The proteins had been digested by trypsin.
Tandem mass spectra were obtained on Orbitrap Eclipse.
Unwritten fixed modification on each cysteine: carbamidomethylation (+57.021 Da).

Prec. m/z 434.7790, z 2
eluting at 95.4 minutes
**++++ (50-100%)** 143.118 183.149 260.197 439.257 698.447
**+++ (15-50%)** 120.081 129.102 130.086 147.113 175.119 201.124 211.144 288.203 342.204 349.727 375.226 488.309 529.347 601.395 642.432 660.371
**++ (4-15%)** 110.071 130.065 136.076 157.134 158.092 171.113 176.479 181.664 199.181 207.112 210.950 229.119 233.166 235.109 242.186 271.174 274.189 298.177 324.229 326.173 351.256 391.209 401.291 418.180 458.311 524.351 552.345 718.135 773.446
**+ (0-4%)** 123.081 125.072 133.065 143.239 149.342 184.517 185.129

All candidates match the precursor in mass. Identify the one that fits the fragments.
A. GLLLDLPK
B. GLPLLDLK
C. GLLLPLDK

GLPLLDLK, option B. Matching b and y ions: 4 for A, 8 for B and 5 for C.

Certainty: 99%
Matched peaks: [(129.102, "y1-18"), (130.086, "y1-17"), (143.118, "a2"), (147.113, "y1"), (171.113, "b2"), (242.186, "y2-18"), (260.197, "y2"), (324.229, "int. LPL"), (349.727, "y6^2"), (375.226, "y3"), (439.257, "int. PLLD"), (488.309, "y4"), (601.395, "y5"), (698.447, "y6")]
Likely also present: DILAALVR [z=2] - y1 175.119, b2 229.119, y2 274.189, b3 342.204, y4 458.311, y5 529.347, y6 642.432